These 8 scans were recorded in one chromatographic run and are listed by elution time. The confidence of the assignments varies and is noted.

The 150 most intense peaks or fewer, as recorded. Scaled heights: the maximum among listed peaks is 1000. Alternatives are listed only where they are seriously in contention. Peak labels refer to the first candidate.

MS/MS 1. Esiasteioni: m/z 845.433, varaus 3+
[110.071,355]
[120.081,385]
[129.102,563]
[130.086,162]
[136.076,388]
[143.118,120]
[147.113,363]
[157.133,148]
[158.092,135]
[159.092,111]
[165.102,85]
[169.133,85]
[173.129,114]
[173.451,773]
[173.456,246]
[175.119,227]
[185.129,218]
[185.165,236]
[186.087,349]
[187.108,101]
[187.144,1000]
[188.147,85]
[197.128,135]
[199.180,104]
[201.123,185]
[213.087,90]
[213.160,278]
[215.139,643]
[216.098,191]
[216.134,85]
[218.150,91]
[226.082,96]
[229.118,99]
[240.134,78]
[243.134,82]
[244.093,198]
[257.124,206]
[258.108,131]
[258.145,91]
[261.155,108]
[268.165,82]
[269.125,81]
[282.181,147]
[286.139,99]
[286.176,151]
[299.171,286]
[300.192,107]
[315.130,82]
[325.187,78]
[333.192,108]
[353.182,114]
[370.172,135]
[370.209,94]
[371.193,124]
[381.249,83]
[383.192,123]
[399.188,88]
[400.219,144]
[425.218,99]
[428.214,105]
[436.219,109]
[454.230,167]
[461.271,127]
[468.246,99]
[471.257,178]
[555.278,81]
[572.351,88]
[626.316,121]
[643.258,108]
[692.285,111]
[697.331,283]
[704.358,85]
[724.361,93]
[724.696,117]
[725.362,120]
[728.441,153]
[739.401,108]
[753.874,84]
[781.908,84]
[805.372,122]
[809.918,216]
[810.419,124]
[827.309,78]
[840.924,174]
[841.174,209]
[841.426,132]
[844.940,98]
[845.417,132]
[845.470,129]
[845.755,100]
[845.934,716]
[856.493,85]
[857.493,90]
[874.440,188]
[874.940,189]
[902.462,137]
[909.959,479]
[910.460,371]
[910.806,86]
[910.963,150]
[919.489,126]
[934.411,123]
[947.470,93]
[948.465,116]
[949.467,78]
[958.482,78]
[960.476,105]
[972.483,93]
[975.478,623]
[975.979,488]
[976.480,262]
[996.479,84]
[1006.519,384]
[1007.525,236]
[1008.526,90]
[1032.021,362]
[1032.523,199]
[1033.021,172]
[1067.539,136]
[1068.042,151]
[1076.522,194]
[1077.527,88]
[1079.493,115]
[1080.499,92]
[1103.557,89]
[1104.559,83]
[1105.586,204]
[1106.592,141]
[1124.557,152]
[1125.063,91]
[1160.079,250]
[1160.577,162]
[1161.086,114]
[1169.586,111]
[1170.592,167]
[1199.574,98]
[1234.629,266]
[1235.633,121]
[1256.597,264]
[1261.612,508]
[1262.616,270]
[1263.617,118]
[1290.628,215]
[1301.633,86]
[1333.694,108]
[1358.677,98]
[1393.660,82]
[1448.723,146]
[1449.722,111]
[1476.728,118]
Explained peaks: none
ID: not identified
Measured neutral mass: 2533.277 Da
A peptide near this m/z would explain some peaks: LANEPDFYIASFSSK [z=2] - y1 147.11, b2 185.13, b3 299.17, b4 428.21, y4 468.25, y5 555.28, y6 626.32, y7 739.40, y8 902.46, y11 1261.61

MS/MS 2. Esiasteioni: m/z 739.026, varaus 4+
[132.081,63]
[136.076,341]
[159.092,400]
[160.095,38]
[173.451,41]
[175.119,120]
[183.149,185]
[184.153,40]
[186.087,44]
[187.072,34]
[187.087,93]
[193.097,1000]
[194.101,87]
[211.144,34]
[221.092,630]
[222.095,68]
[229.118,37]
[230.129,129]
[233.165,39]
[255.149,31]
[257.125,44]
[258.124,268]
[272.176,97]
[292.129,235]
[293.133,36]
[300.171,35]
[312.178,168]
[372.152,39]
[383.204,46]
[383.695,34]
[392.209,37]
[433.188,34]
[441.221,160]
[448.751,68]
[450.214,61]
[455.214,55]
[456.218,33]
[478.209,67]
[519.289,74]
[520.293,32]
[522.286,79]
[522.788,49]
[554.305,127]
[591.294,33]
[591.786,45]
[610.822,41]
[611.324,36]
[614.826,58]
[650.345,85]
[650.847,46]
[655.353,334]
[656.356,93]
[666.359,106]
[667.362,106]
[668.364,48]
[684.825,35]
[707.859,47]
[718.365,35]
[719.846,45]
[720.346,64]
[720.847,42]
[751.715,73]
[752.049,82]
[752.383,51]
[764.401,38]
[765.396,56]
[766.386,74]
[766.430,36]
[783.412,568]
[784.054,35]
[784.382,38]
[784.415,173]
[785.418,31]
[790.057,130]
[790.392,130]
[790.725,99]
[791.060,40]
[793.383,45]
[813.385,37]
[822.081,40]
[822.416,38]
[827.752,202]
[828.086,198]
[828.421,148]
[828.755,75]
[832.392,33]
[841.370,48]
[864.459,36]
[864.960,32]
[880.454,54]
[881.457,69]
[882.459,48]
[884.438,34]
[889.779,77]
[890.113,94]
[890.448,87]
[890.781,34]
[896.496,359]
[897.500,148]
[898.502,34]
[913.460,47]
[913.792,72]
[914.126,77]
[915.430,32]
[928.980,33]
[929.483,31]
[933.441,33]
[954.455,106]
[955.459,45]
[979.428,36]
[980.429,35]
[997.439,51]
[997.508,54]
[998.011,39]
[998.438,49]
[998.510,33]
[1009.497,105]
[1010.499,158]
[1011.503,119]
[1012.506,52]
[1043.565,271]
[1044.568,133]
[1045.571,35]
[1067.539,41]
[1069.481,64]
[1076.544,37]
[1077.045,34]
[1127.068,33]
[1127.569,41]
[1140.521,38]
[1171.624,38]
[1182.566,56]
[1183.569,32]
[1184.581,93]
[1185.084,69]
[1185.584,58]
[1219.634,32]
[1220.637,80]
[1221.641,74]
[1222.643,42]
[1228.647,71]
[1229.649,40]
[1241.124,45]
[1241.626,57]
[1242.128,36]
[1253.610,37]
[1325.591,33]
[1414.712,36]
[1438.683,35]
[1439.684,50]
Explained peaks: none
ID: unassigned
Measured neutral mass: 2952.075 Da

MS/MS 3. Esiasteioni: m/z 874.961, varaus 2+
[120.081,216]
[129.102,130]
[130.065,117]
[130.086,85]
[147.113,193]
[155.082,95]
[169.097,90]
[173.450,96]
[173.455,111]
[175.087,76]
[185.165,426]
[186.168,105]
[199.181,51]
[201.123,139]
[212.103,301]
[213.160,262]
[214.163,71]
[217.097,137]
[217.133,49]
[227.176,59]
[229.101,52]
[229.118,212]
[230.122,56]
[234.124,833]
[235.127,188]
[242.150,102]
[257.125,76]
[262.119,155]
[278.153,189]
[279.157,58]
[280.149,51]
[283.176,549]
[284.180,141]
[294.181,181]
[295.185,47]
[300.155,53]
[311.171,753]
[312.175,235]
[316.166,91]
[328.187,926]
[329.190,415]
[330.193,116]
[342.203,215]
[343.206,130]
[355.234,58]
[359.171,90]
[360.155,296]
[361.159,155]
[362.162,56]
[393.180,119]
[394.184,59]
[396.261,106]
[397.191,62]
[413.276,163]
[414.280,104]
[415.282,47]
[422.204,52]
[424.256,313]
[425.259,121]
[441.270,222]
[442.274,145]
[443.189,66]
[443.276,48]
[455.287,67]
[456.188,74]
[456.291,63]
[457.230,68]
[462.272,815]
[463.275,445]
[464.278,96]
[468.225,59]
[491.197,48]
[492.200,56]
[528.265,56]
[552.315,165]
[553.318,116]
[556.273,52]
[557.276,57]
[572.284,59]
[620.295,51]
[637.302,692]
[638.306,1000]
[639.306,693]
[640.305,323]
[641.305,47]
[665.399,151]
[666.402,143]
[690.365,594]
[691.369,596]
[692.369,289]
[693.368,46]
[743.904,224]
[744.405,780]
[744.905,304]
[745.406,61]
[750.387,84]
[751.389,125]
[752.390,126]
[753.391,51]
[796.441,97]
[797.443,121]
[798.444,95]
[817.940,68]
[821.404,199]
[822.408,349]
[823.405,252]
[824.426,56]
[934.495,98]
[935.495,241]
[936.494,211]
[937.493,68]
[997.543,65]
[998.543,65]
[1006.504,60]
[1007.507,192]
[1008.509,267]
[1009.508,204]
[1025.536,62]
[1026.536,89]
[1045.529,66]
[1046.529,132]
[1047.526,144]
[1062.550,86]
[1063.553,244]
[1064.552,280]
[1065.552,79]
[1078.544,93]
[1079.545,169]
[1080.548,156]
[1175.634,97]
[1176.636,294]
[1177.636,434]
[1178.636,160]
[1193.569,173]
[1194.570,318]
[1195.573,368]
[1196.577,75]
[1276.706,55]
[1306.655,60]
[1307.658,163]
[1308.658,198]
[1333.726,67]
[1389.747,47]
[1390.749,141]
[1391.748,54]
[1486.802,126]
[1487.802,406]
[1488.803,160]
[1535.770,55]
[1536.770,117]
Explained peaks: none
ID: none found
Measured neutral mass: 1747.907 Da
A peptide near this m/z would explain some peaks: NFPGGVIQLMPMPAFK [z=2] - y1 147.11, b2 262.12, y2 294.18, b3 359.17, y4 462.27, b6 572.28, y6 690.37, y7 821.40, y8 934.50, y9 1062.55, y10 1175.63

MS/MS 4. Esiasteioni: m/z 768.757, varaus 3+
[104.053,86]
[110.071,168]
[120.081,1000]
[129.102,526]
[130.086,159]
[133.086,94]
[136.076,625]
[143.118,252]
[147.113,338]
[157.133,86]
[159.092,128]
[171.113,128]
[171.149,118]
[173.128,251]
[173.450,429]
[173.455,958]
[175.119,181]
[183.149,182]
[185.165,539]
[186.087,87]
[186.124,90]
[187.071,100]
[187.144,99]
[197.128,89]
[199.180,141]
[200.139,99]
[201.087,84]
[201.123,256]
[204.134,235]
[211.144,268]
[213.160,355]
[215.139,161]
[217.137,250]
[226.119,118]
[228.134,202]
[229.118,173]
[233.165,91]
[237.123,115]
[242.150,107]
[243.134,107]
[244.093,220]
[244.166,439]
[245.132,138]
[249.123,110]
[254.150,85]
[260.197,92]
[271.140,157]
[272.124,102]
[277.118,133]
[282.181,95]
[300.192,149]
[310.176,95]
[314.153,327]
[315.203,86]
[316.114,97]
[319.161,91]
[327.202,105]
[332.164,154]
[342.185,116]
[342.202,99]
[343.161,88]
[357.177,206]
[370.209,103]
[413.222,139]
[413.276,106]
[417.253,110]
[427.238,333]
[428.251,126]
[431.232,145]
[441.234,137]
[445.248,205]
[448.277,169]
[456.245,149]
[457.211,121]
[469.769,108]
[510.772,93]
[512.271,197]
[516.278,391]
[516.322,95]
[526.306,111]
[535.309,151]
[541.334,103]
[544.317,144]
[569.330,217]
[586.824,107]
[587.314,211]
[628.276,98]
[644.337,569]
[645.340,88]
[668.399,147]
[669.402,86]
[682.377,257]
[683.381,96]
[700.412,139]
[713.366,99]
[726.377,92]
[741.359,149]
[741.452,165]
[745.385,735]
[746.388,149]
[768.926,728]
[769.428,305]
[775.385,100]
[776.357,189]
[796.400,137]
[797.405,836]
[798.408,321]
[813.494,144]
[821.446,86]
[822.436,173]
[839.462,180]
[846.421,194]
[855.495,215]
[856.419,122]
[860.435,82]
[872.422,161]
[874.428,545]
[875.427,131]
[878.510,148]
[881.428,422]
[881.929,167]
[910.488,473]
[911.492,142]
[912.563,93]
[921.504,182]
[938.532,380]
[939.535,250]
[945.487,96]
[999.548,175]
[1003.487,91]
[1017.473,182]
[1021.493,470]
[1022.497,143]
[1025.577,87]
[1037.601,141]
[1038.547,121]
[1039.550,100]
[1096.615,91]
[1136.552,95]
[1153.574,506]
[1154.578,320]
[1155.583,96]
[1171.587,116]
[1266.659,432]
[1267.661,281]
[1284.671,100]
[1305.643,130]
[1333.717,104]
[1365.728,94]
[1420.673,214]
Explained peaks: none
ID: no peptide assigned
Measured neutral mass: 2303.249 Da

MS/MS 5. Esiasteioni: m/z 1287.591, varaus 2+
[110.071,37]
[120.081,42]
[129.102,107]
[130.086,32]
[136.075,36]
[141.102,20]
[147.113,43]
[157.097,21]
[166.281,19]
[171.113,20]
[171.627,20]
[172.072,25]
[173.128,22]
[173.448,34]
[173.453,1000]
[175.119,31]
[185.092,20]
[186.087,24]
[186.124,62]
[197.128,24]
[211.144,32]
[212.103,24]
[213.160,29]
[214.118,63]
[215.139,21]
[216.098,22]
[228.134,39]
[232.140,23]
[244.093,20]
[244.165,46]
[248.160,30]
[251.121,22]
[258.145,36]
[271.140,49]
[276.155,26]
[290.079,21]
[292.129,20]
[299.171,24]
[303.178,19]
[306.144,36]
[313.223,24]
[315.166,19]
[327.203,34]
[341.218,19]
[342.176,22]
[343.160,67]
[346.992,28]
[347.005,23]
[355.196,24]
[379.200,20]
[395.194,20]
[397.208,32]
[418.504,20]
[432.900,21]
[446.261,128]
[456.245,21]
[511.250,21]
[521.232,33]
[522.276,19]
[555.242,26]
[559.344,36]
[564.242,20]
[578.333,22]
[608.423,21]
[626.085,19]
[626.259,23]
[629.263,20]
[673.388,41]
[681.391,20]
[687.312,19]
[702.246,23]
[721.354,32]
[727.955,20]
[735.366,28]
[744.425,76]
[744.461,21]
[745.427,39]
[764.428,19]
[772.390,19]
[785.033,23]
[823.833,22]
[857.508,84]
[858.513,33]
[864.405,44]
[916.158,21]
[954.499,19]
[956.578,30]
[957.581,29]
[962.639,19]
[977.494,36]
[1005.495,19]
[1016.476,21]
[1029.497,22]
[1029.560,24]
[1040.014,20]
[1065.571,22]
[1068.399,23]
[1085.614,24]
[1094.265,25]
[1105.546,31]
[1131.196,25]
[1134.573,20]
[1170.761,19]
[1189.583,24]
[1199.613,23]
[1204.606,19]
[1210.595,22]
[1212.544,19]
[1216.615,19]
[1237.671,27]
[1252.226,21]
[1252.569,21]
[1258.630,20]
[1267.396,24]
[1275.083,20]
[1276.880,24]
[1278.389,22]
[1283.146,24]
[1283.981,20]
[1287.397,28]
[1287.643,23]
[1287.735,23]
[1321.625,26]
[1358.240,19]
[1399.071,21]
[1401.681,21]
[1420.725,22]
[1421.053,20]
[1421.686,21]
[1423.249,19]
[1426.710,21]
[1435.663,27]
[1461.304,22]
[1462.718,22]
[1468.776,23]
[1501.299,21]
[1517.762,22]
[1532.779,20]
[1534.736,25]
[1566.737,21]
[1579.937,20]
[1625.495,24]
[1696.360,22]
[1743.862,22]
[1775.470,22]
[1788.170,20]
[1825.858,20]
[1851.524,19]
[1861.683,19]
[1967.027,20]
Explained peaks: none
ID: unidentified
Measured neutral mass: 2573.167 Da

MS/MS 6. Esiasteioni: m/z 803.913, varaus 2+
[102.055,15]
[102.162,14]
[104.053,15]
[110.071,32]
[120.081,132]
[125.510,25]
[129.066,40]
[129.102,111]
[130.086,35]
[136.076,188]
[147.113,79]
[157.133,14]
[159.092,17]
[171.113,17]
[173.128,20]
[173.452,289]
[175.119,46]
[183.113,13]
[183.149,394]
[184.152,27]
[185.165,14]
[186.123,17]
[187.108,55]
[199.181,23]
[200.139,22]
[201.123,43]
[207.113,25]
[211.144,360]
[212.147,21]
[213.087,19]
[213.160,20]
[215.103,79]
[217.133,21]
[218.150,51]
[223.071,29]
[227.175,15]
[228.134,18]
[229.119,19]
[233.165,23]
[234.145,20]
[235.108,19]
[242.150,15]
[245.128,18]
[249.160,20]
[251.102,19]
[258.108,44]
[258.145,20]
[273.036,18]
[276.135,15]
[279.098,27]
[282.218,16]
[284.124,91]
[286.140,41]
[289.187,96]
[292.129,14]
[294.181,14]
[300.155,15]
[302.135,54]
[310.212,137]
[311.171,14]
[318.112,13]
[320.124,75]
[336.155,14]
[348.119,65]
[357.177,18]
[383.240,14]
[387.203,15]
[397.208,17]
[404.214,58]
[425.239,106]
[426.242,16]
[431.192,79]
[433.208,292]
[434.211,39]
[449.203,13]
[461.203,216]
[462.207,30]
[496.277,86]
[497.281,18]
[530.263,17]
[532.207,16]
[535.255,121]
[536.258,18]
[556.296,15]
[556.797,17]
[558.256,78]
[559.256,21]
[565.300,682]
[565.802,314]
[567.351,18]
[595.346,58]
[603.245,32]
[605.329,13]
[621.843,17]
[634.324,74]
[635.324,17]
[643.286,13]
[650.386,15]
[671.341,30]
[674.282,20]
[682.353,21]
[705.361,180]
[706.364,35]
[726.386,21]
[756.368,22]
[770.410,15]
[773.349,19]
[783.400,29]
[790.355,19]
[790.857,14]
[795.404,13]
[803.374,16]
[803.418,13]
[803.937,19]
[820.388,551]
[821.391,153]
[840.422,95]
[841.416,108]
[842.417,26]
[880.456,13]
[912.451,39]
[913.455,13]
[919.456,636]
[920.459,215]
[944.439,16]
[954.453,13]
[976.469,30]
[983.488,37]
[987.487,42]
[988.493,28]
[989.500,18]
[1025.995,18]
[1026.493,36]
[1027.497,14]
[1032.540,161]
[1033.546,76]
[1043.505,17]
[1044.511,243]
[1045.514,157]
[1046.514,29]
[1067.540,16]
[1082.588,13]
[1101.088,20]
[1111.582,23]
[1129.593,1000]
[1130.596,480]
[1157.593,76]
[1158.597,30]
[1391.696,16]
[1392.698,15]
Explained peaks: none
ID: no reliable match
Measured neutral mass: 1605.811 Da
A peptide near this m/z would explain some peaks: DVSFIGFGTFSTATR [z=2] - y1 175.12, b2 215.10, b3 302.14, b4 449.20, y6 682.35, y7 783.40, y8 840.42, y9 987.49, y10 1044.51, y11 1157.59, y13 1391.70

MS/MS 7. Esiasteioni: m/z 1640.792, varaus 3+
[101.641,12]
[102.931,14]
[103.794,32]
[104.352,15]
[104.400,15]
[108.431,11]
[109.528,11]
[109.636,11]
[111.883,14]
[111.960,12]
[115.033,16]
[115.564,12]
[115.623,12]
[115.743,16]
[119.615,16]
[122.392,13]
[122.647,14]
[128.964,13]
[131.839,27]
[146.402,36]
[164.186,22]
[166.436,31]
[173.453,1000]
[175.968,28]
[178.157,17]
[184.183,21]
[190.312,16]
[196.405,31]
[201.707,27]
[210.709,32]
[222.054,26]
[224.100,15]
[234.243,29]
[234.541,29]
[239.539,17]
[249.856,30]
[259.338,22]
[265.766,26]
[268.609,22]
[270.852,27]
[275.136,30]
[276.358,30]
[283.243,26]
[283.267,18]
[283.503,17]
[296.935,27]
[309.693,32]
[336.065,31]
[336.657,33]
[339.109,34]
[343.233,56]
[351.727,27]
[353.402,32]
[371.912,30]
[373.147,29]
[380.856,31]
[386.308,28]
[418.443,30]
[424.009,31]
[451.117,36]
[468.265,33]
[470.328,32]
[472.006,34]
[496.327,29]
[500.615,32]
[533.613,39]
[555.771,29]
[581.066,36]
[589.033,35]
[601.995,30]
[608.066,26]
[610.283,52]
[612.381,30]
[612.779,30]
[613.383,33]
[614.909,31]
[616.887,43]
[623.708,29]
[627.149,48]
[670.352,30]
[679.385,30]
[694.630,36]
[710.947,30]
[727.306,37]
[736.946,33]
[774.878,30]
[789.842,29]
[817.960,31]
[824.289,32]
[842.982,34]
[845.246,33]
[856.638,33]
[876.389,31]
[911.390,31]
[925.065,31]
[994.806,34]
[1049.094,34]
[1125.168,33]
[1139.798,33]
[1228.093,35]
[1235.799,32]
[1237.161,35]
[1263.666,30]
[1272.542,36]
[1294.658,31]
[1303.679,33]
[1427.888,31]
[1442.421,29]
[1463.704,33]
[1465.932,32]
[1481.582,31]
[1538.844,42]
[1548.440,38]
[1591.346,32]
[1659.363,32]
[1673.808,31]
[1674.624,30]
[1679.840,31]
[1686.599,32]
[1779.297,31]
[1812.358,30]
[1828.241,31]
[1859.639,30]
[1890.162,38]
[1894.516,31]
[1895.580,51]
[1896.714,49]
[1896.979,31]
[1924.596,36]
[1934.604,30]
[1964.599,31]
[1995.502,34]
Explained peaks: none
ID: no reliable match
Measured neutral mass: 4919.354 Da

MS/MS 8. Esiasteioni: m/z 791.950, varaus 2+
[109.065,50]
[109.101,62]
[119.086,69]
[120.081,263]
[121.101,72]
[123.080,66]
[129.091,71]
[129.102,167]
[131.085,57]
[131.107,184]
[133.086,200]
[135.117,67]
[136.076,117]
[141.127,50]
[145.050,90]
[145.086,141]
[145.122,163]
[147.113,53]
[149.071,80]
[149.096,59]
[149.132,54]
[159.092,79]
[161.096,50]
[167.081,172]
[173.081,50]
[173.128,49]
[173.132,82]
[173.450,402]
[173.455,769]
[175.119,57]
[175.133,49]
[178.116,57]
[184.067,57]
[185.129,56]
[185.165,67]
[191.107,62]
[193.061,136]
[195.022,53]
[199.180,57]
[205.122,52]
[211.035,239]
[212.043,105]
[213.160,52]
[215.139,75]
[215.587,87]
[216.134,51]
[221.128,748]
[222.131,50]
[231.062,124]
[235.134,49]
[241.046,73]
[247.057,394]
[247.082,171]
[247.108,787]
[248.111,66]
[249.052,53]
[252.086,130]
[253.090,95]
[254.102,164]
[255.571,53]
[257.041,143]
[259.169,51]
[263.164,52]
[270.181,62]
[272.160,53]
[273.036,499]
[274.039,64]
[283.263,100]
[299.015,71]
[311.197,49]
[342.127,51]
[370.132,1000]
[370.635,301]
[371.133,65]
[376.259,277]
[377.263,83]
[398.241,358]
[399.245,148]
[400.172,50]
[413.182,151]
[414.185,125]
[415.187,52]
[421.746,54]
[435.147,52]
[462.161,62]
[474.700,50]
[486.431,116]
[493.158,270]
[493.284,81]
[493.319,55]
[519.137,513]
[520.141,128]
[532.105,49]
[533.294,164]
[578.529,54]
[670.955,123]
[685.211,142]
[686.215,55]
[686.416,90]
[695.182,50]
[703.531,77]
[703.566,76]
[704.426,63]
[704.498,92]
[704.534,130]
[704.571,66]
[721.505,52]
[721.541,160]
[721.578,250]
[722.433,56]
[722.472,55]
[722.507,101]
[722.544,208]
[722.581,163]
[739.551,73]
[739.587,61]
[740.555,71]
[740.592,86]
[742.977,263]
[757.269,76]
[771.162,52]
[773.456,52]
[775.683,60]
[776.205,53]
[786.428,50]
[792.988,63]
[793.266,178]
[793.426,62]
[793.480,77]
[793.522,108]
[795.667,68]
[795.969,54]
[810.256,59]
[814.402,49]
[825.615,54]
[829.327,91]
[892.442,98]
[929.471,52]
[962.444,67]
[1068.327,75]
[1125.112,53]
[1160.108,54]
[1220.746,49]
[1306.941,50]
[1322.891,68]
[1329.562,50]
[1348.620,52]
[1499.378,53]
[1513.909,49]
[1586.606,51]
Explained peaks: none
ID: not identified
Measured neutral mass: 1581.885 Da

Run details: Species listed for the study: Sulfurospirillum multivorans and Sulfurospirillum cavolei NBRC 109482. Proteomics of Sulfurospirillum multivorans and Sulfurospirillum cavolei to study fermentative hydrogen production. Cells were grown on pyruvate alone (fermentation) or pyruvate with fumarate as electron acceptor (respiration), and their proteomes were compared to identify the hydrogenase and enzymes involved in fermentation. Cells lysed by bead mill; crude extract run briefly into SDS gel, band excised, reduced, alkylated, trypsin digested, ZipTip desalted; nano-LC C18 90 min gradient, Orbitrap Fusion DDA with HCD. Sample conditions: material: cells; extract: crude extract, short SDS gel cleanup. Proteolytic enzyme: trypsin. Data were collected with HCD fragmentation on Orbitrap Fusion.